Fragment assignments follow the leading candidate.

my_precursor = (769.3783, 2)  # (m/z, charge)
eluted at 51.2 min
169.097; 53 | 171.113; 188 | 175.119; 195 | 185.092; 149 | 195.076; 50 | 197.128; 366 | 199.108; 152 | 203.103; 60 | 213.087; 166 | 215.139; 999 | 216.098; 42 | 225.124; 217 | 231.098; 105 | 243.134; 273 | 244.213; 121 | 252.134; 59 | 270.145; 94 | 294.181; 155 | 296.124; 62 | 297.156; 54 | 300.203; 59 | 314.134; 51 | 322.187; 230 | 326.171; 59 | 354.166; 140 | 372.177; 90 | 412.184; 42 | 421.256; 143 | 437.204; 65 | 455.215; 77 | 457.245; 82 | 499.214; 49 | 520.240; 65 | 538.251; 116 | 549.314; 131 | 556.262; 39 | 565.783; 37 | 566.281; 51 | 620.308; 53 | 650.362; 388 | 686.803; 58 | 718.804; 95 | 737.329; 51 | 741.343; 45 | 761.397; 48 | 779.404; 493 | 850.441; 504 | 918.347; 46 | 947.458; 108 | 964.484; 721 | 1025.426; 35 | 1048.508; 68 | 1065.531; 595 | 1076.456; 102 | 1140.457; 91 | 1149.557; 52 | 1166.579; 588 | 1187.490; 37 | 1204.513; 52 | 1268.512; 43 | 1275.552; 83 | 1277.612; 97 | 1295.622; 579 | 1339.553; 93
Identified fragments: 175.119 [y1] | 322.187 [y2] | 421.256 [y3] | 549.314 [y4] | 650.362 [y5] | 779.404 [y6] | 850.441 [y7] | 964.484 [y8] | 1065.531 [y9] | 1166.579 [y10] | 1295.622 [y11] | 243.134 [b2] | 372.177 [b3] | 761.397 [y6-H2O] | 947.458 [y8-NH3] | 1048.508 [y9-NH3] | 1149.557 [y10-NH3] | 1277.612 [y11-H2O] | 225.124 [b2-H2O] | 354.166 [b3-H2O] | 455.215 [b4-H2O] | 556.262 [b5-H2O] | 741.343 [b7-H2O] | 215.139 [a2] | 185.092 [internal TT-H2O] | 203.103 [internal TT] | 213.087 [internal ET-H2O] | 216.098 [internal TN] | 231.098 [internal ET]
Call: EIETTNAETQVFR [firm]
Chemical formula: C65H104N18O25
Calculated monoisotopic mass: 1536.7420 Da
Precursor mass error: +0.0 ppm
Intensity explained: 72%
Bond coverage: 11 of 12
Protein match: Ras GTPase-activating protein, putative (EHI_001910, C4M5K5)
Location: 75-87
Organism: Entamoeba histolytica
Neutral mass: 1536.742 Da
Residues whose order the peaks leave open: E1-I2
Probable co-eluting peptide: TPAQDEM(+15.99)EYYFK, charge 2, m/z 769.33; its peaks: 199.108 [b2] | 270.145 [b3] | 294.181 [y2] | 457.245 [y3] | 620.308 [y4] | 918.347 [b8] | 1025.426 [y7] | 1140.457 [y8] | 1268.512 [y9] | 1339.553 [y10]

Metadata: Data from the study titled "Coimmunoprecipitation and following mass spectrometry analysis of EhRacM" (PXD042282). Sample source (organism): Entamoeba histolytica HM-1:IMSS. Sample conditions: strain: HM-1:IMSS; material: trophozoites; genotype: empty vector (pEhEx-HA mock); treatment: DSP crosslinking; medium: BIS medium; extract: anti-HA co-immunoprecipitation eluate. Enzymatic digestion was performed using trypsin. Acquisition was done on Orbitrap Fusion Lumos.